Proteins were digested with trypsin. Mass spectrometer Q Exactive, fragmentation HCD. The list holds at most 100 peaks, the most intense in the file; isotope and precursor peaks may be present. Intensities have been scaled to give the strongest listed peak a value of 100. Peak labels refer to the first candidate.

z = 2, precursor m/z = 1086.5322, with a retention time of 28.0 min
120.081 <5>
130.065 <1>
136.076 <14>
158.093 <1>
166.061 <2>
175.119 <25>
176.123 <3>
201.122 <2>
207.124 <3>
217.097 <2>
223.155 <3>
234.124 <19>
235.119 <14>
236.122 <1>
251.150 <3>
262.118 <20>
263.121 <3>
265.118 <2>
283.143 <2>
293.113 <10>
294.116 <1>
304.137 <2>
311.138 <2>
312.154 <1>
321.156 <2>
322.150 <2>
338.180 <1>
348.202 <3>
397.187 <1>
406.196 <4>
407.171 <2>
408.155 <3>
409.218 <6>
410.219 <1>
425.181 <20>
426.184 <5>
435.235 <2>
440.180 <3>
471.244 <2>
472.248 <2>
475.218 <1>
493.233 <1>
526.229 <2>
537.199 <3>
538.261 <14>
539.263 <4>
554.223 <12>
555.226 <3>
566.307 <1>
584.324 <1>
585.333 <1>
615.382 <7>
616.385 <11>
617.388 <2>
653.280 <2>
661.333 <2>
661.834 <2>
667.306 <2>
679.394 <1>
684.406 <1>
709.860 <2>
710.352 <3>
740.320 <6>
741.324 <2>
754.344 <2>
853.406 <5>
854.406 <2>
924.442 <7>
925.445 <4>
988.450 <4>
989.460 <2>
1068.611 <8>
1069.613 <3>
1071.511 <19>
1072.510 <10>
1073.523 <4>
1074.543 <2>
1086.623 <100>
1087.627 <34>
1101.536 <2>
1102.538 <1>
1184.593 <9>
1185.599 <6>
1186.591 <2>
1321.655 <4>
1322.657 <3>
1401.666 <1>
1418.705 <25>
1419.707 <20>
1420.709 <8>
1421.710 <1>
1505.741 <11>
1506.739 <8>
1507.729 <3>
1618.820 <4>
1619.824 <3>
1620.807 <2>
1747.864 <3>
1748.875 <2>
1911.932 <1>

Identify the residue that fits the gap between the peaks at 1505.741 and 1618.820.
Observed 113.079, residue mass 113.084, matched to leucine or isoleucine (L/I).

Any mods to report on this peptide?
No, there is none to report.

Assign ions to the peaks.
m/z 120.081: F immonium
m/z 136.076: Y immonium
m/z 158.093: y1-17
m/z 175.119: y1
m/z 176.123: y1 isotope
m/z 201.122: internal LS
m/z 207.124: internal PH-28
m/z 223.155: internal HI-28
m/z 234.124: a2
m/z 235.119: internal PH
m/z 236.122: internal PH isotope
m/z 251.150: internal HI
m/z 262.118: b2
m/z 263.121: b2 isotope
m/z 265.118: internal YE-28
m/z 283.143: internal FY-28
m/z 293.113: internal YE
m/z 294.116: internal YE isotope
m/z 311.138: internal FY
m/z 321.156: y2-17
m/z 322.150: internal SPH
m/z 338.180: y2
m/z 348.202: internal PHI
m/z 397.187: a3
m/z 406.196: internal YEL
m/z 407.171: b3-18
m/z 408.155: b3-17
m/z 409.218: y3
m/z 410.219: y3 isotope
m/z 425.181: b3
m/z 426.184: b3 isotope
m/z 435.235: internal LSPH
m/z 440.180: internal FYE
m/z 526.229: a4
m/z 537.199: b4-17
m/z 538.261: y4
m/z 539.263: y4 isotope
m/z 554.223: b4
m/z 555.226: b4 isotope
m/z 566.307: internal PHIFA
m/z 661.333: y11^2+
m/z 661.834: y11^2+ isotope
m/z 667.306: b5
m/z 679.394: internal PHIFAL
m/z 709.860: y12^2+
m/z 740.320: y6
m/z 741.324: y6 isotope
m/z 754.344: b6
m/z 853.406: y7
m/z 854.406: y7 isotope
m/z 924.442: y8
m/z 925.445: y8 isotope
m/z 988.450: b8
m/z 989.460: b8 isotope
m/z 1071.511: y9
m/z 1072.510: y9 isotope
m/z 1101.536: b9
m/z 1102.538: b9 isotope
m/z 1184.593: y10
m/z 1185.599: y10 isotope
m/z 1321.655: y11
m/z 1322.657: y11 isotope
m/z 1418.705: y12
m/z 1419.707: y12 isotope
m/z 1420.709: y12 2nd isotope
m/z 1421.710: y12 3rd isotope
m/z 1505.741: y13
m/z 1506.739: y13 isotope
m/z 1618.820: y14
m/z 1619.824: y14 isotope
m/z 1747.864: y15
m/z 1748.875: y15 isotope

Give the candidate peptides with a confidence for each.
1. NFYELSPHIFALSDEAYR - probable, 90%